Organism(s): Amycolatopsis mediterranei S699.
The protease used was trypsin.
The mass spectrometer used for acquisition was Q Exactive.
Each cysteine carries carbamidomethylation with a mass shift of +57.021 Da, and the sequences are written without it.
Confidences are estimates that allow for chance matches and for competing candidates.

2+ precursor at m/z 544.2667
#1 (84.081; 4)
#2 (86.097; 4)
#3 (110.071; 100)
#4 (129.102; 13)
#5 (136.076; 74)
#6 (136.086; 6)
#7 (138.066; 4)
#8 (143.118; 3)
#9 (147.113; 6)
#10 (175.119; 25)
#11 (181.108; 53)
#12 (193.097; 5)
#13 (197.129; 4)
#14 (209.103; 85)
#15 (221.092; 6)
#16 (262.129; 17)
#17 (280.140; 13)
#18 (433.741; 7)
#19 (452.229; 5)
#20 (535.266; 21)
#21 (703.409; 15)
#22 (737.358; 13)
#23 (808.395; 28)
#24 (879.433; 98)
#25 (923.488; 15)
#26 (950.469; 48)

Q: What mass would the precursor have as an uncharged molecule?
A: Take the m/z, subtract 1.00728, multiply what remains by 2, and you get 1086.519 Da.

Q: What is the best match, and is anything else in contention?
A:
- HAAAAFQSER (99%)

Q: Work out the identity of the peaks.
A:
175.119 → y1 +R
737.358 → y6
808.395 → y7 +A
879.433 → y8 +A
950.469 → y9 +A
209.103 → b2 +HA
280.140 → b3 +A
262.129 → b3-H2O
181.108 → a2
535.266 → p-H2O^2
110.071 → imm. H

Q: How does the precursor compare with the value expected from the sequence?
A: Using the theoretical m/z of 544.2676, one obtains an error of -1.7 ppm.

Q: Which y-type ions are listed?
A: y1, y6, y7, y8 and y9.

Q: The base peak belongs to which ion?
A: The peak at m/z 110.071 comes from imm. H, that is, the immonium ion of histidine.